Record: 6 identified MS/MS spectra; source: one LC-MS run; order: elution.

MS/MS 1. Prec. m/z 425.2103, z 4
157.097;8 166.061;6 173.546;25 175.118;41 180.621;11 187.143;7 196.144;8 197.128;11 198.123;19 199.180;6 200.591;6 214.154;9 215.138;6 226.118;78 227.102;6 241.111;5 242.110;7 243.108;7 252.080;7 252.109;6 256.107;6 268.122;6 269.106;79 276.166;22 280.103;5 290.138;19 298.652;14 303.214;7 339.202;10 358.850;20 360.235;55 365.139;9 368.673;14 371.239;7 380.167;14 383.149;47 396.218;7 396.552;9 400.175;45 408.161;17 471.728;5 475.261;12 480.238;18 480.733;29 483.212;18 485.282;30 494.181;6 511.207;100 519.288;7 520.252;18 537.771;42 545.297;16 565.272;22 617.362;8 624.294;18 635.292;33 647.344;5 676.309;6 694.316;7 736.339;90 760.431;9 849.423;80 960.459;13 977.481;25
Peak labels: y1 175.118, y2 303.214, y3 360.235, y3++ 180.621, y4 475.261, y5 635.292, y6 736.339, y6++ 368.673, y7 849.423, y8 977.481, y9++ 537.771, y9+++ 358.850, b2 269.106, b3 383.149, b4 511.207, b4++ 256.107, b5 624.294, y8-NH3 960.459, y8-H2O++ 480.238, y8-NH3++ 480.733, b3-H2O 365.139, b4-NH3 494.181, a2 241.111, a4 483.212, int. IT-CO 187.143, int. IT-H2O 197.128, int. PQ-CO 198.123, int. IT 215.138, int. PQ 226.118, int. NQ 243.108, int. HN 252.109, int. QIP 339.202, int. HNQ 380.167
Candidate: MHNQIPQITC(cam)DGKR
Confidence: 99%

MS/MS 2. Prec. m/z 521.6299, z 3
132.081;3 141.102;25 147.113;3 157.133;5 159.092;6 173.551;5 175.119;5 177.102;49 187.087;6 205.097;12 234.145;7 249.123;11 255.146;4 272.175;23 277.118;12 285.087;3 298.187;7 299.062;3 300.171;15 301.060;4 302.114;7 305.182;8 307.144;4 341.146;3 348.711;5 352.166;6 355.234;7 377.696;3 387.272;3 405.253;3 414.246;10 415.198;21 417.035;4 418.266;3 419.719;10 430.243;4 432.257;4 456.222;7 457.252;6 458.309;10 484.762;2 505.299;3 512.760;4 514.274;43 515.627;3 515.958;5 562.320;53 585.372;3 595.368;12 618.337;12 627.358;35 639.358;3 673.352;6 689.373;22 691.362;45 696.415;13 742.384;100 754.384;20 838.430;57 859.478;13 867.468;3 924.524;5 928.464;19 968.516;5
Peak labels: y1 175.119, y3 387.272, y4 458.309, y5 595.368, y5++ 298.187, y6 696.415, y6++ 348.711, y7++ 405.253, y8 924.524, b4 414.246, b6 639.358, b7 754.384, b7++ 377.696, b8 867.468, b9 968.516, b9++ 484.762, precursor-H2O+++ 515.627, precursor-NH3+++ 515.958
Candidate: RGLSPQDITHAVLR
Confidence: 90%
Likely interfering peptide: GFFEGSIASK, 2+, precursor 521.76. Ions: y1 147.113, b2 205.097, y2 234.145, y3 305.182, b3 352.166, y4 418.266, y5 505.299, y6 562.320, y7 691.362, y8 838.430

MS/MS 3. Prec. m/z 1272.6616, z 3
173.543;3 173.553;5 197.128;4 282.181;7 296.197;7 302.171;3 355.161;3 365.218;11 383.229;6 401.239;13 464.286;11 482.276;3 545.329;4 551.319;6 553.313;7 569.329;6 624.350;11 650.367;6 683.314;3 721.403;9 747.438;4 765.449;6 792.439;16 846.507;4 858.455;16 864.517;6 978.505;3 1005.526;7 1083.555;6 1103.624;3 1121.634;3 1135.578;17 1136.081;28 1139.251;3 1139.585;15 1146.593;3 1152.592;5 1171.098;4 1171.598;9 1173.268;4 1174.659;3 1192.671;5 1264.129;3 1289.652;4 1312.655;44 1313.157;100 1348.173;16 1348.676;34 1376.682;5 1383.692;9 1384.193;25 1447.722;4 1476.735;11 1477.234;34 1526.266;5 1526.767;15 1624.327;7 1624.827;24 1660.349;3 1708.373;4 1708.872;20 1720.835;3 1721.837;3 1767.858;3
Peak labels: y5 545.329, y8 858.455, y9 1005.526, y10 1152.592, y11 1289.652, y12 1376.682, y13 1447.722, y15 1720.835, y20++ 1135.578, y21++ 1171.098, y23++ 1264.129, y24++ 1312.655, y25++ 1348.173, y26++ 1383.692, y27++ 1476.735, y28++ 1526.266, y30++ 1624.327, y32++ 1708.373, b4 401.239, b6 569.329, b8 765.449, b9 864.517, b11 1121.634, b12 1192.671, b3-H2O 282.181, b4-H2O 383.229, b6-H2O 551.319, b8-H2O 747.438, b9-H2O 846.507, b11-H2O 1103.624, b12-H2O 1174.659, int. PVV 296.197, int. SLT 302.171, int. APGE 355.161, int. PAPV 365.218, int. PAPVV 464.286, int. PVVW 482.276, int. PVVWA 553.313, int. PVVWAA 624.350, int. PAPVVW 650.367, y20++ M+1 1136.081, y21++ M+1 1171.598, y24++ M+1 1313.157, y25++ M+1 1348.676, y26++ M+1 1384.193, y27++ M+1 1477.234, y28++ M+1 1526.767, y30++ M+1 1624.827, y15 M+1 1721.837
Candidate: VSLTPAPVVWAAPGEAPPELLC(cam)LASHFFPSEGLEVK
Confidence: 99%

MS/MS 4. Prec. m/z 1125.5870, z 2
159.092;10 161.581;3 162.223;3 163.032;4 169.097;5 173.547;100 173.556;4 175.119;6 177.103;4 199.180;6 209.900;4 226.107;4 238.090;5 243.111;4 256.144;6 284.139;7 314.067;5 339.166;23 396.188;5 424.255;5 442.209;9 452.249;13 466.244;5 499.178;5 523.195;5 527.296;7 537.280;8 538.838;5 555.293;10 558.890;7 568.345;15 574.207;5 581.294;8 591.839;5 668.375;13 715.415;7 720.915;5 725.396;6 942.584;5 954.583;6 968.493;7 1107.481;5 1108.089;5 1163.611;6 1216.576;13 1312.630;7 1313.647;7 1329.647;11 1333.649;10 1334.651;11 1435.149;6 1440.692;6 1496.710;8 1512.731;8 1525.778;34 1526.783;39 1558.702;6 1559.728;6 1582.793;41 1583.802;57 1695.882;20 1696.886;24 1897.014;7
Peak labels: y1 175.119, y10 1216.576, y11 1329.647, y13 1525.778, y14 1582.793, y15 1695.882, b2 169.097, b4 442.209, b5 555.293, b6 668.375, b7 725.396, y11-NH3 1312.630, b5-H2O 537.280, a5 527.296, Imm-W 159.092, y13 M+1 1526.783, y14 M+1 1583.802, y15 M+1 1696.886
Candidate: APWSLLGPVLSWQFSSYVGR
Confidence: 90%

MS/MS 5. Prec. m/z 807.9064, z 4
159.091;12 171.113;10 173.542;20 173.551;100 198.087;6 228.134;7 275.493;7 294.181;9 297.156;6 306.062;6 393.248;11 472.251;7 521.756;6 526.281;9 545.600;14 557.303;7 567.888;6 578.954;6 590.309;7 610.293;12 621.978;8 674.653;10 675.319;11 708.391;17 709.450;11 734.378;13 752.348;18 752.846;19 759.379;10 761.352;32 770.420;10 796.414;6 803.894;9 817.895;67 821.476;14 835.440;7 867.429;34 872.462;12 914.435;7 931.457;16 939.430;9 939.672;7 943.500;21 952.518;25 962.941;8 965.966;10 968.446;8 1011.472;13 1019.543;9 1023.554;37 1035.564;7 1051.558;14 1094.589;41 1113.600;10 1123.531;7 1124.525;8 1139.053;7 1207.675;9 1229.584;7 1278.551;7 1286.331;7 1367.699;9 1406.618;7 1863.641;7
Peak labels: y2 294.181, y3 393.248, y6 708.391, y7 821.476, y8 952.518, y9 1023.554, y10 1094.589, y11 1207.675, y12 1367.699, b10++ 610.293, b13++ 761.352, b14++ 817.895, b14+++ 545.600, b15++ 867.429, b16++ 931.457, b17++ 1011.472, b17+++ 674.653, b20++ 1139.053, b13-H2O++ 752.348, b13-NH3++ 752.846, int. NI 228.134
Candidate: HLEEHVDVLM(ox)TSNIVQC(cam)LAAMLDTVVFK
Confidence: 90%

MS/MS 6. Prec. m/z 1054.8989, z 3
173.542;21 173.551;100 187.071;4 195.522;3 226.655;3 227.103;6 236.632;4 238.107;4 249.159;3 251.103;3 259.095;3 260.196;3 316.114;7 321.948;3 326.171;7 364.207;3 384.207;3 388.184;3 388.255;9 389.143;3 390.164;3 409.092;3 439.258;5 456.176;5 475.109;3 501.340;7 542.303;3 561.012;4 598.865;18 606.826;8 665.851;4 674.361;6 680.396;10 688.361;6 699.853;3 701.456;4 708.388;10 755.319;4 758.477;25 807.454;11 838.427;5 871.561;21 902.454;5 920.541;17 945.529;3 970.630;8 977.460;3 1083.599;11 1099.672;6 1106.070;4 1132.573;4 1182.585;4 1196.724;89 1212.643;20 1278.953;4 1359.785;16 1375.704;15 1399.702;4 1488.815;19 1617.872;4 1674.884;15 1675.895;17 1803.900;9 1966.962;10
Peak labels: y2 260.196, y4 388.255, y5 501.340, y7 701.456, y8 758.477, y9 871.561, y10 970.630, y11 1099.672, y12 1196.724, y12++ 598.865, y13 1359.785, y13++ 680.396, y15 1617.872, b7 708.388, b8 807.454, b9 920.541, b10 1083.599, b10++ 542.303, b11 1212.643, b11++ 606.826, b12 1375.704, b12++ 688.361, b16 1803.900, b16++ 902.454, b17 1966.962, int. GE 187.071, int. PE 227.103, int. EE 259.095, int. GEE 316.114, int. PEV 326.171, int. EYP 390.164, int. PEVL 439.258, int. YEY 456.176
Candidate: LMGHLGVVLYEYLGEEYPEVLGSILGALK
Confidence: 99%

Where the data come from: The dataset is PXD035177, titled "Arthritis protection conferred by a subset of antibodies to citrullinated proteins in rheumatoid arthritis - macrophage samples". Taxon: Mus musculus. Conditions of this sample: material: macrophage protein extract; treatment: LPS stimulation overnight; dose: 500 ng/ml LPS; extract: immunoprecipitation with biotinylated monoclonal antibody. Digestion: trypsin. Which instrument and fragmentation? Orbitrap Fusion Lumos and HCD.